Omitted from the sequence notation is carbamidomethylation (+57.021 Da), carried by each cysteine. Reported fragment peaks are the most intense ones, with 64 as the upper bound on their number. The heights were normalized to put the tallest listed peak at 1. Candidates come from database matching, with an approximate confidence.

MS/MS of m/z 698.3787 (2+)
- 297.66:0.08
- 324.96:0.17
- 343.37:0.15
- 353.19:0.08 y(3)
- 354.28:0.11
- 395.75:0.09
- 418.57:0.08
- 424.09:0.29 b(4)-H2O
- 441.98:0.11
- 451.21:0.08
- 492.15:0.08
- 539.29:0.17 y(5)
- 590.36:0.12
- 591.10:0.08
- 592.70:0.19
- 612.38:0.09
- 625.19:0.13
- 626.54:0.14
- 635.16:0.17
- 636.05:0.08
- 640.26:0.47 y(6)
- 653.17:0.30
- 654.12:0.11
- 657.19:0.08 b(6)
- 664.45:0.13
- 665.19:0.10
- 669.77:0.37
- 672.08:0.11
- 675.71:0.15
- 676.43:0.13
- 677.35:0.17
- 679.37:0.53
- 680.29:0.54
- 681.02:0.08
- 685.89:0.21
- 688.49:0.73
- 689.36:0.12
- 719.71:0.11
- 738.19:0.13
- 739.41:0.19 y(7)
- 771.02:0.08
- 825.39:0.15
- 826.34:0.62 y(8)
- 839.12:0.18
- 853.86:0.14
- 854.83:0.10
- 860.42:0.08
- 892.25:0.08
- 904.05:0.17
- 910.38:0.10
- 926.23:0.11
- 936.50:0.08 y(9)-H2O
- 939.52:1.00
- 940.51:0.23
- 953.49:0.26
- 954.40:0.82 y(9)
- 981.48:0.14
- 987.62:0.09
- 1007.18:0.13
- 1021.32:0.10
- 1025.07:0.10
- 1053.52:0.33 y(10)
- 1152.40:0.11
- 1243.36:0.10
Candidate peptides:
1. ENVVQSVTSVAEK(+6) (99%)
Formula: C52[13C]6H100N16O23
Theoretical neutral mass: 1394.7349 Da
Share of listed intensity explained: 25%
Bonds covered: 7 of 12
Protein match: Gamma-synuclein (Sncg, Q9Z0F7)
Position in protein: 46-58
Measured neutral mass: 1394.743 Da
Residues whose order the peaks leave open: E1-V3, S9-V10, A11-K13

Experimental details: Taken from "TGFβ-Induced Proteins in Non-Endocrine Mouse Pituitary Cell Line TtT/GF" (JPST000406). The sample was sourced from Mus musculus. Sample details: strain: TtT/GF; material: cultured cells; silac mix: vehicle (light) and SB431542 TGFβ receptor I inhibitor (heavy); fraction: fraction 3. Digested with trypsin. MS/MS acquired on LTQ Orbitrap. Fragments were measured at unit resolution, so match them within 0.5 m/z.